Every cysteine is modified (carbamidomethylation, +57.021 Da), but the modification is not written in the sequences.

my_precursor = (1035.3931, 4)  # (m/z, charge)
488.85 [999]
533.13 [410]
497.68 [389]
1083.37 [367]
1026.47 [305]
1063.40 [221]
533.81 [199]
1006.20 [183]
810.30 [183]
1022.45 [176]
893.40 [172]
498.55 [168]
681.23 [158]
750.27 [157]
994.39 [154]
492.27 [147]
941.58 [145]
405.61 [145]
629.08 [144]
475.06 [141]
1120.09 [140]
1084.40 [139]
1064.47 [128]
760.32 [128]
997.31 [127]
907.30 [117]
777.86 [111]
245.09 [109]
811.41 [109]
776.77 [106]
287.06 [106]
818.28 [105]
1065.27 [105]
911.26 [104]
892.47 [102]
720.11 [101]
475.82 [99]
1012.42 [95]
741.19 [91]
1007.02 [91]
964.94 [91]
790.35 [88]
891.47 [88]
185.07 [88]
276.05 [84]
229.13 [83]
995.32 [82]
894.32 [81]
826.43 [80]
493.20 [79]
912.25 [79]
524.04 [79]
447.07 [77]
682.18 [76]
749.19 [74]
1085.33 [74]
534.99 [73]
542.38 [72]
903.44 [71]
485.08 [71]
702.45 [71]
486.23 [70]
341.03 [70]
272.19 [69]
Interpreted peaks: 276.05 (y2) | 492.27 (y4) | 760.32 (y6) | 907.30 (y7) | 1022.45 (y8) | 776.77 (y13^2+) | 826.43 (y14^2+) | 941.58 (y16^2+) | 1063.40 (y18^2+) | 1120.09 (y19^2+) | 681.23 (b6) | 341.03 (b6^2+) | 810.30 (b7) | 405.61 (b7^2+) | 911.26 (b8) | 1012.42 (b9) | 1083.37 (b10) | 542.38 (b10^2+) | 994.39 (b9-H2O) | 497.68 (b9-H2O^2+) | 893.40 (b16^2+ or b8-H2O) | 682.18 (b6 13C) | 811.41 (b7 13C) | 1084.40 (b10 13C)
Peptide call: HENANDETTAVEDEDDDLDEDDVNADDDDFMHSETR, near certain, 99%
Mods: none | Monoisotopic mass: 4137.5534 Da | Mass error: -2.4 ppm | Intensity explained: 40% | Cleavages seen: 15 of 35 | Protein: DNA-directed RNA polymerase II subunit RPB4 (RPB4, P20433) | Taxon: Saccharomyces cerevisiae | Measured neutral mass: 4137.543 Da

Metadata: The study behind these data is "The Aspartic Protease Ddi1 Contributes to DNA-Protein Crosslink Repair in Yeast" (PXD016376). Sample origin: Saccharomyces cerevisiae. Recorded for this sample: material: chromatin fraction. Cleavage enzyme: trypsin. Acquisition: HCD on Orbitrap Fusion. Low-resolution MS/MS; allow 0.5 m/z on fragment masses.